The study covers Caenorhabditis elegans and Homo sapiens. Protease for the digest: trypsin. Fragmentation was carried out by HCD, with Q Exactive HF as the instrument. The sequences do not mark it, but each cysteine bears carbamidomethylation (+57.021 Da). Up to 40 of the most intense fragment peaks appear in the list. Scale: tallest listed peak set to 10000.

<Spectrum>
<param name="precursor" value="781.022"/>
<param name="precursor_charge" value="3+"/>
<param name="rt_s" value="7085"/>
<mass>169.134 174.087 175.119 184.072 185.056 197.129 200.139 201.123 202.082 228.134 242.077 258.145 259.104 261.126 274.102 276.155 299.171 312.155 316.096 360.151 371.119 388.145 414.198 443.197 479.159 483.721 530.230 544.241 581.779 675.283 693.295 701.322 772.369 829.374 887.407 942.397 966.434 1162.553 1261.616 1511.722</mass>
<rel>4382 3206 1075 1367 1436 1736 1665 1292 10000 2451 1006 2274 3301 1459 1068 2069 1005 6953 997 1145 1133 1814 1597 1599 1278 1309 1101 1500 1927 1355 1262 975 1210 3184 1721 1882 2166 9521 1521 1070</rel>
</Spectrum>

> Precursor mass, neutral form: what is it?
Taking the proton mass 1.00728 off the m/z and then multiplying by 3 gives 2340.044 Da.

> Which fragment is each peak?
276.155: y2 +EK; 701.322: y5 +YFD; 829.374: y7 +GA; 966.434: y8 +H; 483.721: y8++; 1162.553: y10 +PV; 581.779: y10++; 1261.616: y11 +V; 1511.722: y13 +SY; 202.082: b2 +NS; 259.104: b3 +G; 388.145: b4 +E; 258.145: y2-H2O; 184.072: b2-H2O; 185.056: b2-NH3; 242.077: b3-NH3; 371.119: b4-NH3; 174.087: a2; 360.151: a4; 169.134: internal-PV-CO; 197.129: internal-PV; 274.102: internal-SGE; 312.155: internal-PVD; 443.197: internal-PVDM; 530.230: internal-PVDMS; 693.295: internal-PVDMSY

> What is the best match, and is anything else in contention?
NSGEPVDMSYVPVHGAYFDEK [0.99]

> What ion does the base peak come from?
At m/z 202.082 the ion is b2, which denotes the first 2 residues (NS), charge 1+.

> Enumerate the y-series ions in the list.
y2, y5, y7, y8, y10, y11 and y13.

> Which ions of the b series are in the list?
b2, b3 and b4.